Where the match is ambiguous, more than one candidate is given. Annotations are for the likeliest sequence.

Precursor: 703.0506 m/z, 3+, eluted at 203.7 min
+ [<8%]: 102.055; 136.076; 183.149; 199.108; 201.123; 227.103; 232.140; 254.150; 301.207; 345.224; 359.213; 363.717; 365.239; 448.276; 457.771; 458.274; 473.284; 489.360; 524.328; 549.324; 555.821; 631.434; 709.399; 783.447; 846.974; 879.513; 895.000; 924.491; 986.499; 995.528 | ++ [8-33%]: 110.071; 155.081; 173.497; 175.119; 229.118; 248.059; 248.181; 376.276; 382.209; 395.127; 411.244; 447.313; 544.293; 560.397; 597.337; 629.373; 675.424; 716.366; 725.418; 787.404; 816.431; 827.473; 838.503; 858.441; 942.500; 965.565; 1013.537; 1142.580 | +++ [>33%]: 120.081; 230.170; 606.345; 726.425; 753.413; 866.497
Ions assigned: 102.06 (imm(E)), 120.08 (imm(F)), 155.08 (internal-PG), 175.12 (y1), 199.11 (internal-TP), 201.12 (internal-VE-CO), 229.12 (internal-VE), 230.17 (intact tag), 232.14 (y2), 254.15 (internal-PGV), 301.21 (b1), 345.22 (y3), 363.72 (y7²⁺), 382.21 (internal-PGVQ), 448.28 (b2), 473.28 (y4), 549.32 (b3), 606.35 (b4), 629.37 (y6), 709.40 (y7-NH3), 725.42 (a5), 726.43 (y7), 753.41 (b5), 827.47 (y8), 838.50 (a6), 866.50 (b6), 924.49 (y9-H2O), 942.50 (y9), 965.57 (b7), 995.53 (y10-H2O), 1013.54 (y10), 1142.58 (y11)
Call: (+229.16)-AFTGFIVEADTPGVQIGR (confidence 99%)
Modifications: a TMT 6/10/11-plex tag on the N-terminus; Calculated monoisotopic mass: 2106.1312 Da; Precursor mass error: -0.6 ppm; Share of listed intensity explained: 65%; Bond coverage: 16 of 17; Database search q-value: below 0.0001

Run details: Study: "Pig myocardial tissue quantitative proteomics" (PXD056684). Species sampled: Sus scrofa domesticus. Recorded for this sample: strain: Large White; material: myocardial tissue. Cleavage enzyme: trypsin. These are HCD spectra acquired on Orbitrap Fusion.